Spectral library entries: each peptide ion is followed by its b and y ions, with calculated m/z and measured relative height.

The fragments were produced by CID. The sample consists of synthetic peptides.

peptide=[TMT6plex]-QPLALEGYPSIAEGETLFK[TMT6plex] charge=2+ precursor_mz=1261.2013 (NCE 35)
358.229	50 (b(1))
376.276	30 (y(1))
455.282	20 (b(2))
523.344	100 (y(2))
568.366	100 (b(3))
636.428	50 (y(3))
639.403	200 (b(4))
737.476	100 (y(4))
752.487	160 (b(5))
866.518	20 (y(5))
881.529	280 (b(6))
885.462	20 (y(14) 2+)
923.540	220 (y(6))
938.551	200 (b(7))
942.004	10 (y(15) 2+)
1034.064	40 (y(17) 2+)
1052.583	100 (y(7))
1082.591	70 (y(18) 2+)
1101.614	559 (b(8))
1123.620	250 (y(8))
1198.667	20 (b(9))
1236.704	40 (y(9))
1285.699	20 (b(10))
1323.736	50 (y(10))
1398.783	60 (b(11))
1420.788	999 (y(11))
1469.820	60 (b(12))
1583.852	90 (y(12))
1598.863	70 (b(13))
1640.873	340 (y(13))
1769.916	140 (y(14))
1784.927	30 (b(15))
1883.000	100 (y(15))
1885.974	20 (b(16))
1954.037	50 (y(16))
1999.059	20 (b(17))

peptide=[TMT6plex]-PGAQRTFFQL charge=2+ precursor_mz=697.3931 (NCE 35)
260.160	30 (y(2))
370.224	90 (b(5) 2+)
384.244	60 (b(2))
407.229	70 (y(3))
420.748	60 (b(6) 2+)
455.282	120 (b(3))
494.282	150 (b(7) 2+)
534.285	10 (y(9) 2+)
554.297	180 (y(4))
567.817	350 (b(8) 2+)
583.340	140 (b(4))
631.846	999 (b(9) 2+)
655.345	20 (y(5))
739.441	50 (b(5))
811.446	60 (y(6))
840.489	30 (b(6))
939.505	80 (y(7))
987.557	80 (b(7))
1010.542	50 (y(8))
1067.563	100 (y(9))
1134.626	130 (b(8))

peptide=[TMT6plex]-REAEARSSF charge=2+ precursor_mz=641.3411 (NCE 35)
358.200	20 (b(4) 2+)
386.271	80 (b(1))
471.770	140 (b(6) 2+)
496.251	10 (y(4))
515.314	80 (b(2))
558.802	80 (b(8) 2+)
567.289	999 (y(5))
586.351	60 (b(3))
715.394	400 (b(4))
767.368	70 (y(7))
786.431	20 (b(5))
896.411	100 (y(8))

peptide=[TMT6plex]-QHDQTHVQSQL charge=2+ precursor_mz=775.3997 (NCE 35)
260.160	20 (y(2))
347.193	20 (y(3))
358.229	30 (b(1))
475.251	180 (y(4))
488.744	210 (b(6) 2+)
495.288	50 (b(2))
538.278	250 (b(7) 2+)
574.320	50 (y(5))
596.789	20 (y(10) 2+)
602.307	999 (b(8) 2+)
610.315	350 (b(3))
645.823	250 (b(9) 2+)
709.852	709 (b(10) 2+)
711.378	220 (y(6))
738.373	90 (b(4))
812.426	50 (y(7))
839.421	140 (b(5))
940.485	110 (y(8))
976.480	310 (b(6))
1055.512	40 (y(9))
1075.548	490 (b(7))
1192.571	20 (y(10))
1203.607	30 (b(8))

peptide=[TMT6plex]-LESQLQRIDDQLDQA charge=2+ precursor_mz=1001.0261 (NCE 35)
343.254	20 (b(1))
472.297	50 (b(2))
542.819	20 (b(7) 2+)
559.329	20 (b(3))
574.283	10 (y(5))
599.361	10 (b(8) 2+)
656.875	170 (b(9) 2+)
657.836	70 (y(11) 2+)
687.387	50 (b(4))
714.388	320 (b(10) 2+)
778.418	70 (b(11) 2+)
800.472	50 (b(5))
829.903	10 (y(14) 2+)
834.960	60 (b(12) 2+)
892.473	999 (b(13) 2+)
928.530	40 (b(6))
956.502	250 (b(14) 2+)
1073.522	20 (y(9))
1084.631	20 (b(7))
1197.715	20 (b(8))
1201.581	10 (y(10))
1312.742	70 (b(9))
1314.665	20 (y(11))
1427.769	70 (b(10))
1529.755	30 (y(13))
1555.828	10 (b(11))
1658.798	20 (y(14))
1783.939	10 (b(13))

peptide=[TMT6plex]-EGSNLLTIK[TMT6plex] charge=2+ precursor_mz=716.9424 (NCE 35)
359.213	340 (b(1))
376.276	999 (y(1))
416.234	120 (b(2))
489.360	519 (y(2))
503.266	160 (b(3))
590.407	999 (y(3))
617.309	539 (b(4))
703.492	689 (y(4))
730.393	619 (b(5))
816.576	280 (y(5))
843.477	829 (b(6))
930.619	220 (y(6))
944.525	619 (b(7))
1017.651	90 (y(7))
1057.609	380 (b(8))
1074.672	529 (y(8))

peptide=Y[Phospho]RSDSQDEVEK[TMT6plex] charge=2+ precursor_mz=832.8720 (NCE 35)
345.118	30 (b(5) 2+)
376.276	390 (y(1))
400.138	90 (b(2))
424.732	20 (y(5) 2+)
466.661	20 (b(7) 2+)
487.170	150 (b(3))
488.761	60 (y(6) 2+)
505.318	310 (y(2))
531.182	30 (b(8) 2+)
532.277	40 (y(7) 2+)
580.716	40 (b(9) 2+)
589.791	80 (y(8) 2+)
602.197	999 (b(4))
604.387	300 (y(3))
633.307	20 (y(9) 2+)
645.238	80 (b(10) 2+)
689.229	40 (b(5))
711.357	40 (y(10) 2+)
733.429	969 (y(4))
817.288	260 (b(6))
848.456	140 (y(5))
932.315	979 (b(7))
976.515	80 (y(6))
1061.357	200 (b(8))
1063.547	879 (y(7))
1160.426	160 (b(9))
1178.574	90 (y(8))
1265.606	120 (y(9))
1289.468	280 (b(10))

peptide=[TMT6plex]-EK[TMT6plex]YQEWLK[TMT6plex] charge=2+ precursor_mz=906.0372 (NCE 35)
359.213	138 (b(1))
376.276	999 (y(1))
402.744	32 (y(4) 2+)
489.360	361 (y(2))
504.300	42 (b(4) 2+)
548.305	32 (y(6) 2+)
568.821	191 (b(5) 2+)
661.861	478 (b(6) 2+)
675.439	776 (y(3))
716.471	181 (b(2))
718.403	287 (b(7) 2+)
726.934	744 (y(7) 2+)
804.482	234 (y(4))
879.534	149 (b(3))
932.540	138 (y(5))
1007.593	404 (b(4))
1095.604	340 (y(6))
1136.635	808 (b(5))
1322.714	627 (b(6))
1435.799	606 (b(7))
1452.861	298 (y(7))